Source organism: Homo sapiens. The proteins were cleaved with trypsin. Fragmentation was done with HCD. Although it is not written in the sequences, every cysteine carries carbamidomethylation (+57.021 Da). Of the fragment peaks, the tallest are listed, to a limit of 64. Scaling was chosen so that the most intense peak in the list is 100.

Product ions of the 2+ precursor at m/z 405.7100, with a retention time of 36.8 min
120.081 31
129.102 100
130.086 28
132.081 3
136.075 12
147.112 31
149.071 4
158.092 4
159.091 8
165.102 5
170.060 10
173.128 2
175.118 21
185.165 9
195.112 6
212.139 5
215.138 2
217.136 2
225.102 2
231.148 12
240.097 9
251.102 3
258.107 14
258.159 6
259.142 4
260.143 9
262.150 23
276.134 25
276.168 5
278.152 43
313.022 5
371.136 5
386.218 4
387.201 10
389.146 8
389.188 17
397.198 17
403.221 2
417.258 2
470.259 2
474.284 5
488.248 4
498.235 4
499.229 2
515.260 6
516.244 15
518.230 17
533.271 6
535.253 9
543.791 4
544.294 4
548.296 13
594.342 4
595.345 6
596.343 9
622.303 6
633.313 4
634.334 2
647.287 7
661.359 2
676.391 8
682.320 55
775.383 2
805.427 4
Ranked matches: {"KFEQMK": 0.95}
PTMs: none | Chemical formula: C36H59N9O10S | Monoisotopic mass: 809.4106 Da | Protein: Polyadenylate-binding protein 1 (PABPC1, P11940) | Residues: 279-284 | Organism: Homo sapiens | Precursor neutral mass: 809.405 Da
Identified fragments:
120.081 31 imm F
129.102 100 y_1-18
130.086 28 y_1-17
132.081 3 unassigned
136.075 12 unassigned
147.112 31 y_1
149.071 4 unassigned
158.092 4 unassigned
159.091 8 unassigned
165.102 5 unassigned
170.060 10 unassigned
173.128 2 unassigned
175.118 21 unassigned
185.165 9 unassigned
195.112 6 unassigned
212.139 5 unassigned
215.138 2 unassigned
217.136 2 unassigned
225.102 2 unassigned
231.148 12 unassigned
240.097 9 internal EQ-18
251.102 3 unassigned
258.107 14 internal EQ
258.159 6 b_2-18
259.142 4 b_2-17
260.143 9 y_2-18
262.150 23 unassigned
276.134 25 unassigned
276.168 5 b_2
278.152 43 y_2
313.022 5 unassigned
371.136 5 internal EQM-18
386.218 4 unassigned
387.201 10 b_3-18
389.146 8 internal EQM
389.188 17 y_3-17
397.198 17 precursor-17(2+)
403.221 2 unassigned
417.258 2 unassigned
470.259 2 unassigned
474.284 5 unassigned
488.248 4 unassigned
498.235 4 unassigned
499.229 2 unassigned
515.260 6 b_4-18
516.244 15 b_4-17
518.230 17 y_4-17
533.271 6 b_4
535.253 9 y_4
543.791 4 unassigned
544.294 4 unassigned
548.296 13 unassigned
594.342 4 unassigned
595.345 6 unassigned
596.343 9 unassigned
622.303 6 unassigned
633.313 4 unassigned
634.334 2 unassigned
647.287 7 b_5-17
661.359 2 unassigned
676.391 8 unassigned
682.320 55 y_5
775.383 2 unassigned
805.427 4 unassigned